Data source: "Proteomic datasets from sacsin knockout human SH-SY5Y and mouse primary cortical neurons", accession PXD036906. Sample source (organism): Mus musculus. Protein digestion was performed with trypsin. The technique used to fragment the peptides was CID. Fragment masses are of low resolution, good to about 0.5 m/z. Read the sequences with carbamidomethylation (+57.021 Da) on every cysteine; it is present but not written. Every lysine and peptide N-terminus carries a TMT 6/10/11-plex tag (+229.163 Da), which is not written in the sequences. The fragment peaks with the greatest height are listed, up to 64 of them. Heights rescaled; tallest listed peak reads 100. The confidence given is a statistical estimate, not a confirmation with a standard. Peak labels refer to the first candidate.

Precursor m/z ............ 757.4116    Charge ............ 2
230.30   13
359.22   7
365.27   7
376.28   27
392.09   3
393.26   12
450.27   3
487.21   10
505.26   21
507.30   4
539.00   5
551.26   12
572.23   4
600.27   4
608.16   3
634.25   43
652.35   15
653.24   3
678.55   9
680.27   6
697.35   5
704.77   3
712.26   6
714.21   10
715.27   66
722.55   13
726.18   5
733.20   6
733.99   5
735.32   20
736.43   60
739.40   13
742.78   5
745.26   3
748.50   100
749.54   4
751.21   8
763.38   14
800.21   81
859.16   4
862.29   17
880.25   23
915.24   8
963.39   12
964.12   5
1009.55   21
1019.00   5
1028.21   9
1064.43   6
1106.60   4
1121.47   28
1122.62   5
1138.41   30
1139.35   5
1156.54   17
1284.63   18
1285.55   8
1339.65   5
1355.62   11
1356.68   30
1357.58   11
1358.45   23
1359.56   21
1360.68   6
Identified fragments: 376.28 (y1 +K), 505.26 (y2 +E), 634.25 (y3 +E), 763.38 (y4 +E), 862.29 (y5 +V), 963.39 (y6 +T), 1064.43 (y7 +T), 1121.47 (y8 +G), 393.26 (b1 +Y), 450.27 (b2 +G), 551.26 (b3 +T), 652.35 (b4 +T), 751.21 (b5 +V), 880.25 (b6 +E), 1009.55 (b7 +E), 1138.41 (b8 +E), 359.22 (y1-NH3), 487.21 (y2-H2O), 745.26 (y4-H2O), 365.27 (a1), 748.50 (p-H2O²⁺), 653.24 (b4 13C), 1122.62 (y8 13C), 1139.35 (b8 13C)
Peptide matches:
1. YGTTVEEEK: 99%
Modifications: only the fixed ones | Molecular formula: C61[13C]8H110N12[15N]2O23 | Monoisotopic mass: 1512.8077 Da | Matched intensity: 45% | Bond coverage: 8 of 8 | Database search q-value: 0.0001 | Organism: Mus musculus | Residues the ladder does not order: none